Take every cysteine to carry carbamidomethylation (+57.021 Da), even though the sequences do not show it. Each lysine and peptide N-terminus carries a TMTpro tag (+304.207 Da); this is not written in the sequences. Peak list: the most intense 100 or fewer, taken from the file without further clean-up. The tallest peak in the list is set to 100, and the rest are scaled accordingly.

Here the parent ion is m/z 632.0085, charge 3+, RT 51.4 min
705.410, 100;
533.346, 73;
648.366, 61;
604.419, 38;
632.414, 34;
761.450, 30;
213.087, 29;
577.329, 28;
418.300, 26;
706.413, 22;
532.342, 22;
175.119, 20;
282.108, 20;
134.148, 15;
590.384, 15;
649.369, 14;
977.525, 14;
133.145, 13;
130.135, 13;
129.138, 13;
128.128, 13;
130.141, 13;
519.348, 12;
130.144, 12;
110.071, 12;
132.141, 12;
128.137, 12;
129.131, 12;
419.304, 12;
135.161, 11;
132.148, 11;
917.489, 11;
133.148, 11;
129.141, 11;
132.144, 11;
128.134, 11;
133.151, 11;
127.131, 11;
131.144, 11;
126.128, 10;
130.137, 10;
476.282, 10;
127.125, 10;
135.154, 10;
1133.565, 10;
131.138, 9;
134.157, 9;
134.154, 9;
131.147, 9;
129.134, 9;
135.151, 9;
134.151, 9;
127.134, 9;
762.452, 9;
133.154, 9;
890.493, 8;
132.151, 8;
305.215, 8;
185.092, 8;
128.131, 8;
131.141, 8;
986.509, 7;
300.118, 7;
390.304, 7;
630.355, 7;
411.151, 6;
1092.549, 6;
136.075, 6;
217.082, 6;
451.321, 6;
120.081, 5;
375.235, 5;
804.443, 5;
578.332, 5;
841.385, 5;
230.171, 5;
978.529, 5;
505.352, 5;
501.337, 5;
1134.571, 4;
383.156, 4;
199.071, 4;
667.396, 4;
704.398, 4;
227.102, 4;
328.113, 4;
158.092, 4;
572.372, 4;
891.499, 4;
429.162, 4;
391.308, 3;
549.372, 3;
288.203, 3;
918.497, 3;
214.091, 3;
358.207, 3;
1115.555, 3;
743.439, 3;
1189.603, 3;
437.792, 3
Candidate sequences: {"LTADPDSEIATTSLR": "almost certain"}
Mods: only the fixed ones | Formula: C74[13C]7H137N19[15N]2O30 | Calculated mass: 1893.0016 Da | Error: +1.1 ppm | Cleavages seen: 14 of 14 | Measured neutral mass: 1893.004 Da
Peak assignments:
126.13: tag reporter
127.13: tag reporter
127.13: tag reporter
127.13: tag reporter
128.13: tag reporter
128.13: tag reporter
128.13: tag reporter
128.14: tag reporter
129.13: tag reporter
129.13: tag reporter
129.14: tag reporter
129.14: tag reporter
130.14: tag reporter
130.14: tag reporter
130.14: tag reporter
130.14: tag reporter
131.14: tag reporter
131.14: tag reporter
131.14: tag reporter
131.15: tag reporter
132.14: tag reporter
132.14: tag reporter
132.15: tag reporter
132.15: tag reporter
133.15: tag reporter
133.15: tag reporter
133.15: tag reporter
133.15: tag reporter
134.15: tag reporter
134.15: tag reporter
134.15: tag reporter
134.16: tag reporter
135.15: tag reporter
135.15: tag reporter
135.16: tag reporter
158.09: y1-NH3
175.12: y1
185.09: DP-CO internal
199.07: SE-H2O internal
213.09: DP internal
214.09: DP internal 13C
217.08: SE internal
282.11: PDS-H2O internal
288.20: y2
300.12: PDS internal
305.22: intact tag
328.11: DPD internal
358.21: y3-NH3
375.24: y3
390.30: a1
391.31: a1 13C
418.30: b1
419.30: b1 13C
429.16: PDSE internal
476.28: y4
501.34: b2-H2O
519.35: b2
572.37: b3-H2O
577.33: y5
578.33: y5 13C
590.38: b3
630.36: y6-H2O
648.37: y6
649.37: y6 13C
705.41: b4
706.41: b4 13C
743.44: y7-H2O
761.45: y7
762.45: y7 13C
890.49: y8
891.50: y8 13C
917.49: b6
918.50: b6 13C
977.53: y9
978.53: y9 13C
986.51: b7-H2O
1092.55: y10
1115.56: b8-H2O
1133.57: b8
1134.57: b8 13C
1189.60: y11

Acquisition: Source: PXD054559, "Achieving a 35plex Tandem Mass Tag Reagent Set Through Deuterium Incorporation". Species sampled: Homo sapiens. Recorded for this sample: material: cells. Digestion of the proteins employed trypsin. MS/MS fragmentation: HCD.